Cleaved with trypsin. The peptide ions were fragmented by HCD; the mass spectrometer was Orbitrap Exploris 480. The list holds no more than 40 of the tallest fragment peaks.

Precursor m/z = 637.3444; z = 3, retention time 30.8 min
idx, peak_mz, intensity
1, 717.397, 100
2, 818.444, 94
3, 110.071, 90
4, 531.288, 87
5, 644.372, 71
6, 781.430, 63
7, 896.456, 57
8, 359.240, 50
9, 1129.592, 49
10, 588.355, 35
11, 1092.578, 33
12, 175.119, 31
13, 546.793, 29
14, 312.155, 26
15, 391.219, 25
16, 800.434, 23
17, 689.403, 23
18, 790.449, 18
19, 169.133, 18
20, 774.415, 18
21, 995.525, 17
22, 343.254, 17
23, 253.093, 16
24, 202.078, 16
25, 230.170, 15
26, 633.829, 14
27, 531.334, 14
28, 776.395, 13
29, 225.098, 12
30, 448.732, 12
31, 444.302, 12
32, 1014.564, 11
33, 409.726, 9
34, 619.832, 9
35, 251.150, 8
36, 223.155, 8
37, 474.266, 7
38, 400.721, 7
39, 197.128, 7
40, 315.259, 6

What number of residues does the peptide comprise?
It contains 16 residues.

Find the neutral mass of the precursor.
Subtract 1.00728 from the m/z and multiply the result by 3: 1909.011 Da.

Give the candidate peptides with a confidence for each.
(+229.16)-LTSGETPVDHLGDLAR
Est. probability: 0.99

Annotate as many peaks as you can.
717.397  b5
818.444  b6
110.071  imm H
531.288  y5
644.372  y6
781.430  y7
896.456  y8
359.240  y3
1129.592  b9
588.355  b4
1092.578  y10
175.119  y1
546.793  y10^2
312.155  int PVD
391.219  y7^2
800.434  b6-18
689.403  a5
790.449  a6
169.133  int PV-28
995.525  y9
343.254  b1
253.093  int DH
230.170  tag ion
633.829  b10^2
531.334  b3
776.395  b13^2
225.098  int DH-28
448.732  y8^2
444.302  b2
1014.564  b8
251.150  int HL
223.155  int HL-28
474.266  y4
197.128  int PV
315.259  a1